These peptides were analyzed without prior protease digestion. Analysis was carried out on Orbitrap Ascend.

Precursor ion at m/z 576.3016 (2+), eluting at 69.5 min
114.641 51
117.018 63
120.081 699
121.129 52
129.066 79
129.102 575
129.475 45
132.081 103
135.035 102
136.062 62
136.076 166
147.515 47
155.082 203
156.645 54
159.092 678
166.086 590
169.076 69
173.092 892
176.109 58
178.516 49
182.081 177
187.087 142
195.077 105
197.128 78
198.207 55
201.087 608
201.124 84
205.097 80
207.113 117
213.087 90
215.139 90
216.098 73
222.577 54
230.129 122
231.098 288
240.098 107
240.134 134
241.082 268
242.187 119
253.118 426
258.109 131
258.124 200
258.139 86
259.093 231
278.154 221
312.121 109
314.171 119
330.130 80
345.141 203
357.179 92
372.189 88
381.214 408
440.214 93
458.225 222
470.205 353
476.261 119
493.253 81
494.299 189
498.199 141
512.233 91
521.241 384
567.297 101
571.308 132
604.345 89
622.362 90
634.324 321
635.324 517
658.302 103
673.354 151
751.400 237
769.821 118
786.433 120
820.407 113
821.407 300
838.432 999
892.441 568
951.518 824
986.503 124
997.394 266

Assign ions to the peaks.
166.086 -> y1, 253.118 -> y2, 381.214 -> y3, 494.299 -> y4, 622.362 -> y5, 751.400 -> y6, 838.432 -> y7, 951.518 -> y8, 476.261 -> y8++, 201.087 -> b2, 314.171 -> b3, 658.302 -> b6, 604.345 -> y5-H2O, 821.407 -> y7-NH3, 512.233 -> b5-H2O, 173.092 -> a2, 567.297 -> precursor-H2O++, 201.124 -> internal LS, 240.098 -> internal EQ-H2O, 242.187 -> internal IK, 258.109 -> internal EQ, 345.141 -> internal SEQ, 458.225 -> internal LSEQ, 120.081 -> immonium F

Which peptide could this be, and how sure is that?
- AELSEQIKSF, probability 0.99
Another precursor seems to contribute: EEAWINEKM (2+, m/z 575.27): 259.093 -> b2, 278.154 -> y2, 330.130 -> b3, 521.241 -> y4, 634.324 -> y5, 820.407 -> y6